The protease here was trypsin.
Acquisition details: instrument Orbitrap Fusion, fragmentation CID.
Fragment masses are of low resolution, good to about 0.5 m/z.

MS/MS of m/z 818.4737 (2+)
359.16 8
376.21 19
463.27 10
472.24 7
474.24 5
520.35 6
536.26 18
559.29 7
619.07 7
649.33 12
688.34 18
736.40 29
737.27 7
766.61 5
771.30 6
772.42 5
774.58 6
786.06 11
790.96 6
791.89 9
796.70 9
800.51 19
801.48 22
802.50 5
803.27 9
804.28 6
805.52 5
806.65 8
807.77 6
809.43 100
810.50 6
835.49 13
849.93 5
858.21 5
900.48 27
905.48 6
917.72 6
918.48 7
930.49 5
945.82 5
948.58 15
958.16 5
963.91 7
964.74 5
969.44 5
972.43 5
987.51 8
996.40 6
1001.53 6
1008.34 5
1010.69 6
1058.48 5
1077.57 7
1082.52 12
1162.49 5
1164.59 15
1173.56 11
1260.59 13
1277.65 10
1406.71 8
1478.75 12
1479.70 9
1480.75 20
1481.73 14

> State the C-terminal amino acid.
Lysine (K)

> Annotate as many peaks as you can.
y1 +K(tmt) (376.21), y2 +C(cam) (536.26), y3 +I (649.33), y4 +S (736.40), y5 +V (835.49), y6 +L (948.58), y7 +E (1077.57), y8 +S (1164.59), y9 +L (1277.65), b2 +(tmt)-EL (472.24), b3 +S (559.29), b4 +E (688.34), b5 +L (801.48), b6 +V (900.48), b7 +S (987.51), b9 +IC(cam) (1260.59), y6-H2O (930.49), b7-H2O (969.44), b8-H2O (1082.52), p-H2O++ (809.43), y4 iso1 (737.27), b5 iso1 (802.50)

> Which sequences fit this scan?
(tmt)-ELSELVSIC(cam)K(tmt) - almost certain, 99%

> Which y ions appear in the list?
y1, y2, y3, y4, y5, y6, y7, y8 and y9.